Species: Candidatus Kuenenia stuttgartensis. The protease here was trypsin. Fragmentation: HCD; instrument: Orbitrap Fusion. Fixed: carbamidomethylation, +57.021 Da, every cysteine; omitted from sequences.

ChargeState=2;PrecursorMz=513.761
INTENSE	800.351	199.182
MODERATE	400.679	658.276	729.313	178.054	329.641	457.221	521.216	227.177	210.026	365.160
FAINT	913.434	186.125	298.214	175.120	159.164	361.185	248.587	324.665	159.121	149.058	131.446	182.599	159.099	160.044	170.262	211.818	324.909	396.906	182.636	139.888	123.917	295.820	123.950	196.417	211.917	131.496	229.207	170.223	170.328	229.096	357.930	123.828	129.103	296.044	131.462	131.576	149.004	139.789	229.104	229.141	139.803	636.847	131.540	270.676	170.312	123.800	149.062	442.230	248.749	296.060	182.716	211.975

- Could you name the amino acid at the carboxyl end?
  Arginine (R).

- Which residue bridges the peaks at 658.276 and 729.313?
  Spacing 71.037 -> alanine (A), residue mass 71.037.

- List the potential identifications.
  IIAAHCGER (0.99)

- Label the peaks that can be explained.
  175.120 = y1, 361.185 = y3, 521.216 = y4, 658.276 = y5, 329.641 = y5++, 729.313 = y6, 365.160 = y6++, 800.351 = y7, 400.679 = y7++, 913.434 = y8, 457.221 = y8++, 227.177 = b2, 298.214 = b3, 199.182 = a2

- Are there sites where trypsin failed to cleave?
  Missed sites: 0.

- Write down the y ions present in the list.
  y1, y3, y4, y5, y6, y7 and y8.

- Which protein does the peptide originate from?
  3-isopropylmalate dehydratase large subunit (leuC, Q1Q122, Kuenenia stuttgartiensis), residues 16 to 24.